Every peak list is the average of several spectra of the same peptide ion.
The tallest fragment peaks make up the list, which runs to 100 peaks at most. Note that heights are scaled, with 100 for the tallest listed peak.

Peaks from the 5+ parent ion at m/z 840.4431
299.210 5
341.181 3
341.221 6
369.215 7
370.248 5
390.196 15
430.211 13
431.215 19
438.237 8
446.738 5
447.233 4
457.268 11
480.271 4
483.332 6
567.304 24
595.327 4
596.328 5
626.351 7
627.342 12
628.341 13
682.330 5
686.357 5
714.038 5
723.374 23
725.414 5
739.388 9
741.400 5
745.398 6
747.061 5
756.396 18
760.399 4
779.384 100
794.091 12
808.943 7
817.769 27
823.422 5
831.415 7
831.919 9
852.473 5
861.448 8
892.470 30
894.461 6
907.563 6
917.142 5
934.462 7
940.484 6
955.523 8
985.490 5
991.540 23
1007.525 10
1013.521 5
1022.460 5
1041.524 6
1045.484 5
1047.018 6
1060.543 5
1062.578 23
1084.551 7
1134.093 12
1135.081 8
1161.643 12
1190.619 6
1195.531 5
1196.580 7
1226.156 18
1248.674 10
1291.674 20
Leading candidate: GKLAIVIDDFGYRPHNENQVLAMPSAISVAVLPDSPHAR
Conf.: fairly confident
PTMs: none
Molecular formula: C187H297N53O55S
Calculated monoisotopic mass: 4197.1793 Da
Residues whose order the peaks leave open: G1-L3, V6-Q19, P24-I27, P36-R39
Assigned peaks: 480.27 is y_4+; 567.30 is y_5+ +S; 682.33 is y_6+ +D; 779.38 is y_7+ +P; 390.20 is y_7++; 892.47 is y_8+ +L; 446.74 is y_8++; 991.54 is y_9+ +V; 1062.58 is y_10+ +A; 1161.64 is y_11+ +V; 1248.67 is y_12+ +S; 808.94 is y_16++; 299.21 is b_3+ +GKL; 370.25 is b_4+ +A; 483.33 is b_5+ +I; 1084.55 is b_19++; 723.37 is b_19+++; 1134.09 is b_20++ +V; 756.40 is b_20+++; 1190.62 is b_21++ +L; 794.09 is b_21+++; 1226.16 is b_22++ +A; 817.77 is b_22+++; 1291.67 is b_23++ +M; 861.45 is b_23+++; 341.22 is internal QVL; 369.22 is internal PSAI; 447.23 is y_8++ isotope

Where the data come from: Sampled organism(s): Escherichia coli. The fragments were produced by HCD.